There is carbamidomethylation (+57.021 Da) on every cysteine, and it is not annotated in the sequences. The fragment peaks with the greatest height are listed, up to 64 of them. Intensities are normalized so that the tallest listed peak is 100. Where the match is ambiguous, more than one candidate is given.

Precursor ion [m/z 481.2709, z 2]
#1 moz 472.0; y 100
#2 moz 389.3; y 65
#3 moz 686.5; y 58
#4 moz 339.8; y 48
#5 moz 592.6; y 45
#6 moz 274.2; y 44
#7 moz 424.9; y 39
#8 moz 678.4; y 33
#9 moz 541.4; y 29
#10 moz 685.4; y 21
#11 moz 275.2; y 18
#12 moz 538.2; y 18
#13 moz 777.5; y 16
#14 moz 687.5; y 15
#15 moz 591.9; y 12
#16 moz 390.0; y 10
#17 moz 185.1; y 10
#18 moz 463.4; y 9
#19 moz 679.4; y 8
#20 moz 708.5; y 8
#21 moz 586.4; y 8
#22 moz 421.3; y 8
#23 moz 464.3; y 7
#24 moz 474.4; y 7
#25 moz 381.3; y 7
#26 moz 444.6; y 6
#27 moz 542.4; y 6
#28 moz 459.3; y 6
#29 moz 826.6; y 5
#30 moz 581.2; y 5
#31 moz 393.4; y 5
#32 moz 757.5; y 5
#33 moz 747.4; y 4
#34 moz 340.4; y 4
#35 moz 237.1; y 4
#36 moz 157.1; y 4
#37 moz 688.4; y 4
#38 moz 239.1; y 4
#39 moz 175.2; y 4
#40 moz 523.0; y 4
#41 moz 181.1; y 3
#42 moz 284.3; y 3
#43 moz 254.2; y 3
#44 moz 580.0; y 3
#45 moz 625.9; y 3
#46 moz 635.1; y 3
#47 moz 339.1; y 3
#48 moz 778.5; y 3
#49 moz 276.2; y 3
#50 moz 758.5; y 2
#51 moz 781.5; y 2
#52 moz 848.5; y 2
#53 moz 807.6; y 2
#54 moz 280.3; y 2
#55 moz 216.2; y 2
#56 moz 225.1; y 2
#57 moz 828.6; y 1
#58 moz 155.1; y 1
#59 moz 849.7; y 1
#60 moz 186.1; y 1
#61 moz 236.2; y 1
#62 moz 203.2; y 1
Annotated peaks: 181.1 y1 +R[Label:13C(6)]; 280.3 y2 +V; 381.3 y3 +T; 541.4 y4 +C; 678.4 y5 +H; 339.8 y5^2; 777.5 y6 +V; 389.3 y6^2; 848.5 y7 +A; 424.9 y7^2; 185.1 b2 +IA; 284.3 b3 +V; 421.3 b4 +H; 581.2 b5 +C; 781.5 b7 +TV; 157.1 a2; 472.0 prec-18^2; 542.4 y4 iso1; 679.4 y5 iso1; 778.5 y6 iso1; 849.7 y7 iso1
Shortlist:
* IAVHCTVR[Label:13C(6)] (0.99)
PTMs: a heavy SILAC label on R8; Intensity explained: 52%; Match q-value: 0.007; From protein: Large ribosomal subunit protein uL5 (RPL11, P62913); Protein positions: 68-75; Precursor neutral mass: 960.527 Da

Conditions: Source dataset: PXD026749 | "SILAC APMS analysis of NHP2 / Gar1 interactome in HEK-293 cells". Sample from Homo sapiens. Triple SILAC (K0R0 control, K4R6 GFP-NHP2, K8R10 GFP-GAR1) HEK293 Flp-In T-REx cells; GFP-Trap IP, pooled beads, SDS elution, SDS-PAGE, 10 gel slices, in-gel trypsin digestion; nanoLC-MS/MS on LTQ Orbitrap Elite with CID ion-trap MS/MS. Recorded for this sample: strain: HEK293 Flp-In T-REx; material: GFP-Trap immunoprecipitate from whole-cell extract; treatment: doxycycline induction of GFP-tagged bait; time: 3 h induction; extract: SDS-PAGE gel slices, in-gel trypsin digest; mixed silac conditions: parental control cells (light), GFP-NHP2 (medium), GFP-GAR1 (heavy). Protein cleavage by trypsin. The spectra were recorded on LTQ Orbitrap Elite. Fragment m/z values are accurate only to about 0.5.